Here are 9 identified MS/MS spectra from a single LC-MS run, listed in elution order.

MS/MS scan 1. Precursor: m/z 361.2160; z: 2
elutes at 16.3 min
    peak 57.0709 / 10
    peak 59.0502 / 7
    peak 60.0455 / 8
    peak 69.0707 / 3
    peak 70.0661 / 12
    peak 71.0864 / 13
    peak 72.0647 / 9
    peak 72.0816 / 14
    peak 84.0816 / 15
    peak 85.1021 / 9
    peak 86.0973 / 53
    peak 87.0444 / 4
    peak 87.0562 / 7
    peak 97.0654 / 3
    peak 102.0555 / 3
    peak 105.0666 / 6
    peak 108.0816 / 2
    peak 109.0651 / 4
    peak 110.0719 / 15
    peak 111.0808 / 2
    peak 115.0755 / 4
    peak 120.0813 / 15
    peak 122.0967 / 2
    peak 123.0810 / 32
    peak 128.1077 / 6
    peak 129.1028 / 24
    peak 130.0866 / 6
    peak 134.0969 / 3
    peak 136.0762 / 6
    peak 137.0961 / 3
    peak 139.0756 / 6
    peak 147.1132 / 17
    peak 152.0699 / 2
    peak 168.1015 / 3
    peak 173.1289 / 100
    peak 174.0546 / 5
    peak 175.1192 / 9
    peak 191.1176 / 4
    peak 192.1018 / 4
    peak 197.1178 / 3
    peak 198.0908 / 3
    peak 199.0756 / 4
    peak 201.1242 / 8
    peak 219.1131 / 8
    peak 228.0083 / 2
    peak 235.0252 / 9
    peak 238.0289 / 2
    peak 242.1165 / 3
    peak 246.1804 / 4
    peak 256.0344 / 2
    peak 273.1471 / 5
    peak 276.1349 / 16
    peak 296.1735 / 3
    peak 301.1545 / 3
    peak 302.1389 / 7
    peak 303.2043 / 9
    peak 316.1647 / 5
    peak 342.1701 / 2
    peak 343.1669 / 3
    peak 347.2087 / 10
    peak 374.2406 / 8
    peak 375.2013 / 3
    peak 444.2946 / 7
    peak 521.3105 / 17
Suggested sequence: SIFAGVK
Estimated probability: 99%
Identified fragments: 147.1132 -> y1 | 246.1804 -> y2 | 303.2043 -> y3 | 374.2406 -> y4 | 521.3105 -> y5 | 201.1242 -> b2 | 129.1028 -> y1-H2O | 130.0866 -> y1-NH3 | 60.0455 -> a1 | 173.1289 -> a2 | 191.1176 -> internal-FA-CO | 219.1131 -> internal-FA | 276.1349 -> internal-FAG | 375.2013 -> internal-FAGV | 72.0816 -> immonium V | 84.0816 -> immonium K-NH3 | 86.0973 -> immonium L/I | 120.0813 -> immonium F

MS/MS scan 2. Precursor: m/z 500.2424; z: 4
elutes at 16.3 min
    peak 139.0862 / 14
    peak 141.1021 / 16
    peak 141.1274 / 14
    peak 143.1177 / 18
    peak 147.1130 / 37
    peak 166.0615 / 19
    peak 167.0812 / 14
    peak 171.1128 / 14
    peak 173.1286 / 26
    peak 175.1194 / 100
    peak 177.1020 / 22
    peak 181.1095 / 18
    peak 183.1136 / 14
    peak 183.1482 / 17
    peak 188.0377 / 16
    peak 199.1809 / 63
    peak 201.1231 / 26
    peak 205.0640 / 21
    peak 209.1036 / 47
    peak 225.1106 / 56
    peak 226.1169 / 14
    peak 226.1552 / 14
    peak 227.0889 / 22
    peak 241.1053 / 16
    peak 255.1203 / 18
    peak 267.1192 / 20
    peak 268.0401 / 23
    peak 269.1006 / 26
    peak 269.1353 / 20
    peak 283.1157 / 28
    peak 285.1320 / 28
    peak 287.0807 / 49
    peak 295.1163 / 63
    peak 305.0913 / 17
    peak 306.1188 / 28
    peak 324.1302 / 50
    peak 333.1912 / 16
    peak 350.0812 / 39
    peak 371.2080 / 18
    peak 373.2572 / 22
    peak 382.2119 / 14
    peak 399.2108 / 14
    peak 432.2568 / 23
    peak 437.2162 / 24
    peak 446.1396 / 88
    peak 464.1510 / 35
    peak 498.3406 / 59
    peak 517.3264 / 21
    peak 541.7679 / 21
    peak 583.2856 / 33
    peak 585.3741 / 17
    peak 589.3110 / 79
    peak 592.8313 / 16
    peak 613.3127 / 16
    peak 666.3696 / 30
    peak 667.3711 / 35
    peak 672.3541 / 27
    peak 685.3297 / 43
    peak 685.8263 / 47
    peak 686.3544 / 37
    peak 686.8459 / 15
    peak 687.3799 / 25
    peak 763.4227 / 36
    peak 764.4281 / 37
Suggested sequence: HADLKGFM(ox)YSREDVTGR
Estimated probability: 90%
Identified fragments: 175.1194 -> y1 | 333.1912 -> y3 | 432.2568 -> y4 | 541.7679 -> y9^2 | 209.1036 -> b2 | 324.1302 -> b3 | 437.2162 -> b4 | 306.1188 -> b3-H2O | 181.1095 -> a2

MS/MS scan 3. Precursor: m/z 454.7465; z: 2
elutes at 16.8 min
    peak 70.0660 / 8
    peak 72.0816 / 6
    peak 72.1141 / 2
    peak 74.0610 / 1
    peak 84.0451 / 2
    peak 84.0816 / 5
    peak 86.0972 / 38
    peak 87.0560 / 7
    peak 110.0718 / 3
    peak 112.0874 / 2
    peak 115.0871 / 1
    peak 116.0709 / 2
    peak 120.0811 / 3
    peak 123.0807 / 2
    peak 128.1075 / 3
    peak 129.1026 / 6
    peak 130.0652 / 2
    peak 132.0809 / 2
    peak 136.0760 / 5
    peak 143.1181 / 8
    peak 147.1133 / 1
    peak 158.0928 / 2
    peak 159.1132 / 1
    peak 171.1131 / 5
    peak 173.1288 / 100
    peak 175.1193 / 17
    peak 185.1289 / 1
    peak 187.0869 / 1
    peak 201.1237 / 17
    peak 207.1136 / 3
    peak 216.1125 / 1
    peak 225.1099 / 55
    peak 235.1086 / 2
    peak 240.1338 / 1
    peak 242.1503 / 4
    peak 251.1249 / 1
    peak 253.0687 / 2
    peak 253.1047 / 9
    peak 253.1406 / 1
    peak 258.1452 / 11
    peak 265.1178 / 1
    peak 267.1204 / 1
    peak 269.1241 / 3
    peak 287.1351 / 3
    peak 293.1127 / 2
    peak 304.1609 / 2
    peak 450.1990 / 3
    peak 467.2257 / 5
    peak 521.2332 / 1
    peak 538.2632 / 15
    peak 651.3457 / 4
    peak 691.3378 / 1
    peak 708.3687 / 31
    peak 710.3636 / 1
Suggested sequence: SLGLAYER
Estimated probability: 99%
Identified fragments: 175.1193 -> y1 | 304.1609 -> y2 | 467.2257 -> y3 | 538.2632 -> y4 | 651.3457 -> y5 | 708.3687 -> y6 | 201.1237 -> b2 | 258.1452 -> b3 | 158.0928 -> y1-NH3 | 287.1351 -> y2-NH3 | 450.1990 -> y3-NH3 | 521.2332 -> y4-NH3 | 691.3378 -> y6-NH3 | 240.1338 -> b3-H2O | 173.1288 -> a2 | 143.1181 -> internal-LG-CO | 171.1131 -> internal-LG | 185.1289 -> internal-LA | 207.1136 -> internal-AY-CO | 235.1086 -> internal-AY | 242.1503 -> internal-GLA | 265.1178 -> internal-YE-CO | 293.1127 -> internal-YE | 84.0451 -> immonium E-H2O | 86.0972 -> immonium L/I | 112.0874 -> immonium R-NH3 | 136.0760 -> immonium Y

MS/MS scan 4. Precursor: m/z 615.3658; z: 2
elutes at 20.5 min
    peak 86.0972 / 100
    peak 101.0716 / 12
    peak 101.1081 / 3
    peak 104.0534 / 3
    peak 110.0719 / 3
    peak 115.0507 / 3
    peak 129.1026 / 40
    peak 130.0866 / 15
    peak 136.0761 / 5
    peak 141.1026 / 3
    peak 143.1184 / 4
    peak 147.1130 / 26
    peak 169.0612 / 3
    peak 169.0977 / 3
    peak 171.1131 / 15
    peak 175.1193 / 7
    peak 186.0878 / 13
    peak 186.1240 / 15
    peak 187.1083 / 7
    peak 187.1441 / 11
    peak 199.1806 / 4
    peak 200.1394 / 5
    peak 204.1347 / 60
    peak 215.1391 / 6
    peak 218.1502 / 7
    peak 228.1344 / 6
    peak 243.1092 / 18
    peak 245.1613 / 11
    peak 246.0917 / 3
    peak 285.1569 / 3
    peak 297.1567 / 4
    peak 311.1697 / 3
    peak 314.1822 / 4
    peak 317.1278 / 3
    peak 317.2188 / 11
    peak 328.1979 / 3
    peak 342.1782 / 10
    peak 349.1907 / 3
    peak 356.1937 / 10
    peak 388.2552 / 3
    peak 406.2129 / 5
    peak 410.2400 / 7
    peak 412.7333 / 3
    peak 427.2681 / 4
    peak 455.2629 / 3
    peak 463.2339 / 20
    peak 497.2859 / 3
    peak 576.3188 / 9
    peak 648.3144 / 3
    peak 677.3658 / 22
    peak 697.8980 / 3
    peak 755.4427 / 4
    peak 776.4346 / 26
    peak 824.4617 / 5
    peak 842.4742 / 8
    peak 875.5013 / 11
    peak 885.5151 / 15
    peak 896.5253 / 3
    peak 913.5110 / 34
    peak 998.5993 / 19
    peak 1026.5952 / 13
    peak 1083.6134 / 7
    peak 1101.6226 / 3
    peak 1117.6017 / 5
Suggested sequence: TLLREAASAIGK
Estimated probability: 99%
Identified fragments: 147.1130 -> y1 | 204.1347 -> y2 | 317.2188 -> y3 | 388.2552 -> y4 | 215.1391 -> b2 | 755.4427 -> b7 | 842.4742 -> b8 | 913.5110 -> b9 | 1026.5952 -> b10 | 1083.6134 -> b11 | 129.1026 -> y1-H2O | 130.0866 -> y1-NH3 | 186.1240 -> y2-H2O | 187.1083 -> y2-NH3 | 824.4617 -> b8-H2O | 412.7333 -> b8-H2O^2 | 187.1441 -> a2 | 885.5151 -> a9 | 998.5993 -> a10 | 86.0972 -> immonium L/I | 101.1081 -> immonium K
Likely co-fragmented peptide: IGGQVVTIGGMAK [z=2] - 171.1131 -> b2 | 218.1502 -> y2 | 228.1344 -> b3 | 349.1907 -> y3 | 356.1937 -> b4 | 406.2129 -> y4 | 455.2629 -> b5 | 463.2339 -> y5 | 576.3188 -> y6 | 677.3658 -> y7 | 776.4346 -> y8 | 875.5013 -> y9 | 1117.6017 -> y12

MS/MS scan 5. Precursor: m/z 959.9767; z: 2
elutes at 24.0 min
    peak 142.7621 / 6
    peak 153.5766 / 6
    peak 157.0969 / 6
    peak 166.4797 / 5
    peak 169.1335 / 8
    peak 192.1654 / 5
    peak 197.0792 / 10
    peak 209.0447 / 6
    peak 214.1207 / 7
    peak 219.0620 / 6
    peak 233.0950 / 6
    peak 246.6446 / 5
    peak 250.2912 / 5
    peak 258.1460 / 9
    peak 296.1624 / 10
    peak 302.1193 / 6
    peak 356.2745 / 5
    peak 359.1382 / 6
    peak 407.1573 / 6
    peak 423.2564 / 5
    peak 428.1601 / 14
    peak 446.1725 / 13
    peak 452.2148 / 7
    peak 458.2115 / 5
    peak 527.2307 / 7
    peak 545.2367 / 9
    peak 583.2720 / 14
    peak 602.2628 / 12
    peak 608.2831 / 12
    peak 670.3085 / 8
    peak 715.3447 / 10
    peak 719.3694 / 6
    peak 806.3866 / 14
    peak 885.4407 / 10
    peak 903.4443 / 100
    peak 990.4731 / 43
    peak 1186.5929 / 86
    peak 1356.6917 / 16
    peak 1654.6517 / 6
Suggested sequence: SSMTGVGLPVSPPTSAESSK
Estimated probability: 90%
Identified fragments: 608.2831 -> y6 | 806.3866 -> y8 | 903.4443 -> y9 | 990.4731 -> y10 | 1186.5929 -> y12 | 1356.6917 -> y14 | 407.1573 -> b4 | 885.4407 -> y9-H2O | 719.3694 -> y15-H2O^2 | 446.1725 -> b5-H2O | 545.2367 -> b6-H2O | 602.2628 -> b7-H2O | 715.3447 -> b8-H2O | 157.0969 -> internal-GV | 233.0950 -> internal-MT | 258.1460 -> internal-TGV | 583.2720 -> internal-PPTSAE

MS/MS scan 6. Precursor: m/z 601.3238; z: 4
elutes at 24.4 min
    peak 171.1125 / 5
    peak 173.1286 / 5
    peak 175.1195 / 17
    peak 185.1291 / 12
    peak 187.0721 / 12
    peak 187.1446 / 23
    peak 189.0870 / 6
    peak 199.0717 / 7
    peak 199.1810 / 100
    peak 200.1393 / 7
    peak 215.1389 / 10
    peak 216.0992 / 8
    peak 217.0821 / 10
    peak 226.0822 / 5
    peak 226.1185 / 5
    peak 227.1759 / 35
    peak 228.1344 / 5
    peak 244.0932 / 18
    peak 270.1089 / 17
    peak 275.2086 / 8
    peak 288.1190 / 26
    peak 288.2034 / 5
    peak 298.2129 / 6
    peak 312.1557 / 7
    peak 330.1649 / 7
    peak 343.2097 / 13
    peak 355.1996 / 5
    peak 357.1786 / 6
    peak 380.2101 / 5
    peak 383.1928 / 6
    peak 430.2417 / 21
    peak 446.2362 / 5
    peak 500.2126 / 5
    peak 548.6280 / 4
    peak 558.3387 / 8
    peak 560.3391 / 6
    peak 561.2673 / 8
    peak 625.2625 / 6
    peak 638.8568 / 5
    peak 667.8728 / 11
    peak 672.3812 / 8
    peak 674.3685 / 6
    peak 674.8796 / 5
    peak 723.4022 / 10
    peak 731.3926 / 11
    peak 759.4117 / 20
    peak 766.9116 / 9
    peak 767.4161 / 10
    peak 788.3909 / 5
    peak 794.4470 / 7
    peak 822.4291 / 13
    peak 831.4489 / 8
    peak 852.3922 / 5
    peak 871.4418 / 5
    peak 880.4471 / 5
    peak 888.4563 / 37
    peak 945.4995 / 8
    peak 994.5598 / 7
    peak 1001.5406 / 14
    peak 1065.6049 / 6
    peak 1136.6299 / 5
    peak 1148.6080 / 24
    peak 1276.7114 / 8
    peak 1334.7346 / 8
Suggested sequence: ILADTLDQANAKFLESNKSPAR
Estimated probability: 99%
Identified fragments: 175.1195 -> y1 | 343.2097 -> y3 | 430.2417 -> y4 | 558.3387 -> y5 | 672.3812 -> y6 | 759.4117 -> y7 | 380.2101 -> y7^2 | 888.4563 -> y8 | 1001.5406 -> y9 | 1148.6080 -> y10 | 1276.7114 -> y11 | 638.8568 -> y11^2 | 674.3685 -> y12^2 | 731.3926 -> y13^2 | 766.9116 -> y14^2 | 227.1759 -> b2 | 298.2129 -> b3 | 199.1810 -> a2 | 185.1291 -> internal-LA | 187.0721 -> internal-AD | 187.1446 -> internal-TL-CO | 189.0870 -> internal-DT-CO | 199.0717 -> internal-DT-H2O | 200.1393 -> internal-AK | 215.1389 -> internal-TL | 216.0992 -> internal-DQ-CO | 217.0821 -> internal-DT | 244.0932 -> internal-DQ | 270.1089 -> internal-ADT-H2O | 288.1190 -> internal-ADT | 312.1557 -> internal-DTL-H2O | 330.1649 -> internal-DTL | 357.1786 -> internal-LDQ | 767.4161 -> y14^2+i
Likely co-fragmented peptide: IINEPTAASLAYGLDKK [z=3] - 275.2086 -> y2 | 560.3391 -> y5 | 723.4022 -> y6 | 794.4470 -> y7 | 994.5598 -> y9 | 1136.6299 -> y11 | 1334.7346 -> y13

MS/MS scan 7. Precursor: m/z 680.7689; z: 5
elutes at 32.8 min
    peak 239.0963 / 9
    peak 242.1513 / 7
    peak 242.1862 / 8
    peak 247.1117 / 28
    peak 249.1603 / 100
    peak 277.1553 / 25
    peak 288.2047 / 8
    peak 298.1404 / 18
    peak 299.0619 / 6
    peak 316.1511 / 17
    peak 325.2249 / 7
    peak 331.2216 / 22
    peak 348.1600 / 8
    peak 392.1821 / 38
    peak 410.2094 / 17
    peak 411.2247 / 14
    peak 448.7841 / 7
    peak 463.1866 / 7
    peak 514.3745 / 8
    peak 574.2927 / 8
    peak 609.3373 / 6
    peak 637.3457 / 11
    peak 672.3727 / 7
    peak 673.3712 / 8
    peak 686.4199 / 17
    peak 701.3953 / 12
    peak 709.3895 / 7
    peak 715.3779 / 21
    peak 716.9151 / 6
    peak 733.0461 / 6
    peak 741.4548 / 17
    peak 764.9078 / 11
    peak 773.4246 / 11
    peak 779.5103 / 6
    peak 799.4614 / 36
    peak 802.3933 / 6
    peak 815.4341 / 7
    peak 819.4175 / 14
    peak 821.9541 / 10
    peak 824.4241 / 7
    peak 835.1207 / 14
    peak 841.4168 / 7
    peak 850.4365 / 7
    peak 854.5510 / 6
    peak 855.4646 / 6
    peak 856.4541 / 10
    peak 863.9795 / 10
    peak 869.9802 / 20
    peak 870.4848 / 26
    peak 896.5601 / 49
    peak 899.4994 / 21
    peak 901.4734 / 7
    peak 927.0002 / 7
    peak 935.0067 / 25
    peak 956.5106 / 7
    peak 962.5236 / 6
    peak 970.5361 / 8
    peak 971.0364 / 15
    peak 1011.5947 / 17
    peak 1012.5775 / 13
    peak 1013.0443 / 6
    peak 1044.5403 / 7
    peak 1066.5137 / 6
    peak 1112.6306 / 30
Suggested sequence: YLDLSIKPPSAQM(ox)AAAEPVKIVIEPFEDRR
Estimated probability: 90%
Identified fragments: 331.2216 -> y2 | 819.4175 -> y6 | 410.2094 -> y6^2 | 637.3457 -> y10^2 | 701.3953 -> y11^2 | 799.4614 -> y13^2 | 863.9795 -> y14^2 | 899.4994 -> y15^2 | 935.0067 -> y16^2 | 970.5361 -> y17^2 | 856.4541 -> y23^3 | 277.1553 -> b2 | 392.1821 -> b3 | 802.3933 -> y6-NH3 | 855.4646 -> y14-NH3^2 | 574.2927 -> b5-H2O | 249.1603 -> a2 | 242.1862 -> internal-IK | 298.1404 -> internal-AEP | 316.1511 -> internal-DLS | 325.2249 -> internal-PVK | 971.0364 -> y17^2+i
Likely co-fragmented peptide: M(ox)VTDPIGDLLIR [z=2] - 247.1117 -> b2 | 288.2047 -> y2 | 348.1600 -> b3 | 463.1866 -> b4 | 514.3745 -> y4 | 686.4199 -> y6 | 896.5601 -> y8 | 1112.6306 -> y10

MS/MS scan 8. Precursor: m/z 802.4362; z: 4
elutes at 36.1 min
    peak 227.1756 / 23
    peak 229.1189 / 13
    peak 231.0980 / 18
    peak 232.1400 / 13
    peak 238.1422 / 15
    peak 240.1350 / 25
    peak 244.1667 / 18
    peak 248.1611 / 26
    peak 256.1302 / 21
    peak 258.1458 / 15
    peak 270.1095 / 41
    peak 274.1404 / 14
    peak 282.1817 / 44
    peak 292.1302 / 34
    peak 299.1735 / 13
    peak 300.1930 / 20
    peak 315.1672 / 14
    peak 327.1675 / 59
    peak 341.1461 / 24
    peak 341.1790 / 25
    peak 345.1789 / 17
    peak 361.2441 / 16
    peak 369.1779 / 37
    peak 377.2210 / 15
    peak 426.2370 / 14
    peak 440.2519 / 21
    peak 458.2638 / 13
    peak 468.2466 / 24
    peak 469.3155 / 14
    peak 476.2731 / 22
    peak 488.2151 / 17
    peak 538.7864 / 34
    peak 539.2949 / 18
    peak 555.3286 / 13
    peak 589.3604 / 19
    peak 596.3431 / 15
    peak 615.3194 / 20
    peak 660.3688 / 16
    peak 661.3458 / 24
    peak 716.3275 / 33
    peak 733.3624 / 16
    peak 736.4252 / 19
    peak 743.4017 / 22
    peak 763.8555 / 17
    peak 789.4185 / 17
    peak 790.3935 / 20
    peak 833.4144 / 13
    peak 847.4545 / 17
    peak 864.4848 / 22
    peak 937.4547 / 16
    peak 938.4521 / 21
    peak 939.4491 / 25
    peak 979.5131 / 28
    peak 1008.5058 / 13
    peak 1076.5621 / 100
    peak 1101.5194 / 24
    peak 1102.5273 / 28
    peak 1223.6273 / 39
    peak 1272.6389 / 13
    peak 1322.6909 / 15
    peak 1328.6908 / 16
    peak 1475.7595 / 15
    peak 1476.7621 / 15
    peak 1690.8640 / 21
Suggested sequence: VISVSAVGSMKESIKPGDVVFPDQFIDLTK
Estimated probability: 90%
Identified fragments: 248.1611 -> y2 | 361.2441 -> y3 | 476.2731 -> y4 | 589.3604 -> y5 | 736.4252 -> y6 | 864.4848 -> y7 | 979.5131 -> y8 | 1076.5621 -> y9 | 538.7864 -> y9^2 | 1223.6273 -> y10 | 1322.6909 -> y11 | 1690.8640 -> y15 | 300.1930 -> b3 | 743.4017 -> b22^3 | 458.2638 -> y4-H2O | 847.4545 -> y7-NH3 | 282.1817 -> b3-H2O | 240.1350 -> internal-VSA-H2O | 256.1302 -> internal-SVS-H2O | 258.1458 -> internal-VSA | 270.1095 -> internal-PGD | 274.1404 -> internal-SVS | 315.1672 -> internal-SAVG | 327.1675 -> internal-KES-H2O | 341.1461 -> internal-PDQ | 345.1789 -> internal-KES | 369.1779 -> internal-PGDV | 468.2466 -> internal-PGDVV | 488.2151 -> internal-FPDQ | 615.3194 -> internal-PGDVVF | 716.3275 -> internal-PDQFID

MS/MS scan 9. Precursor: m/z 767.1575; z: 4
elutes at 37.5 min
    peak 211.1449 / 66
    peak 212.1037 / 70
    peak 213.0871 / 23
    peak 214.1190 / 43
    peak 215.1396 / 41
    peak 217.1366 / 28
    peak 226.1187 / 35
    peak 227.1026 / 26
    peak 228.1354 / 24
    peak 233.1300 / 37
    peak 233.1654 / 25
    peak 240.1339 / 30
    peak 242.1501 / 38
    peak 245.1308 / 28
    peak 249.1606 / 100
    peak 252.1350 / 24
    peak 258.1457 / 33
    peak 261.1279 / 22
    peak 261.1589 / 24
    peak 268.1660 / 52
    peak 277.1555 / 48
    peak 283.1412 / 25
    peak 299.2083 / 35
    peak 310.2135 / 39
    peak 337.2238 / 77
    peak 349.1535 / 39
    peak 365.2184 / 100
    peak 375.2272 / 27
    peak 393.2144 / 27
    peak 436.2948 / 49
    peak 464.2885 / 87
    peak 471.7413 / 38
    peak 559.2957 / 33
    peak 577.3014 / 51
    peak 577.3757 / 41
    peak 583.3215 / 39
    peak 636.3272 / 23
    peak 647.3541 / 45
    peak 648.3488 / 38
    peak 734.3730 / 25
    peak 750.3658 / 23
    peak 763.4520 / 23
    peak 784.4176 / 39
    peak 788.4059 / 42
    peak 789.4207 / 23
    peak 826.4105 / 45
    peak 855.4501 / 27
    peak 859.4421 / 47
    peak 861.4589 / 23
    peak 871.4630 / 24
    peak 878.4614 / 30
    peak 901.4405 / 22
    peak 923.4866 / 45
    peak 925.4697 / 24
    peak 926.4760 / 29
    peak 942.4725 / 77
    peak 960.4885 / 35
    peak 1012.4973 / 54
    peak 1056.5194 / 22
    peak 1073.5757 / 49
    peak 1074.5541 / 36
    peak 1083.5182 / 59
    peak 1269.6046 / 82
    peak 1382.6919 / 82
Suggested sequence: KM(ox)LTSPNATIFPGPLVLWAWNEHAVEK
Estimated probability: 99%
Identified fragments: 375.2272 -> y3 | 583.3215 -> y5 | 826.4105 -> y7 | 1012.4973 -> y8 | 1083.5182 -> y9 | 1269.6046 -> y10 | 1382.6919 -> y11 | 923.4866 -> y16^2 | 577.3014 -> b5 | 788.4059 -> b7 | 859.4421 -> b8 | 960.4885 -> b9 | 1073.5757 -> b10 | 258.1457 -> y2-H2O | 789.4207 -> y13-NH3^2 | 559.2957 -> b5-H2O | 942.4725 -> b9-H2O | 471.7413 -> b9-H2O^2 | 784.4176 -> b15-NH3^2 | 252.1350 -> internal-PGP | 268.1660 -> internal-GPL | 283.1412 -> internal-PNA | 310.2135 -> internal-PLV | 365.2184 -> internal-PGPL | 464.2885 -> internal-PGPLV | 577.3757 -> internal-PGPLVL

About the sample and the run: Sample from Nitrospira moscoviensis. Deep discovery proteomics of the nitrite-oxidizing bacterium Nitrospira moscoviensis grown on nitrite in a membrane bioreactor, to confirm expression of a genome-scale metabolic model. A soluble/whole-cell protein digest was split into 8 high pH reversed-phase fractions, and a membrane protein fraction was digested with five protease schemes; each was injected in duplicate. The sample: strain: M-1; genome: NZ_CP011801.1; material: cells; medium: NOB mineral salts medium with nitrite; setting: membrane bioreactor, steady state; extract: membrane protein fraction (DDM solubilised). Proteolytic enzyme: trypsin. Spectra were acquired on Q Exactive.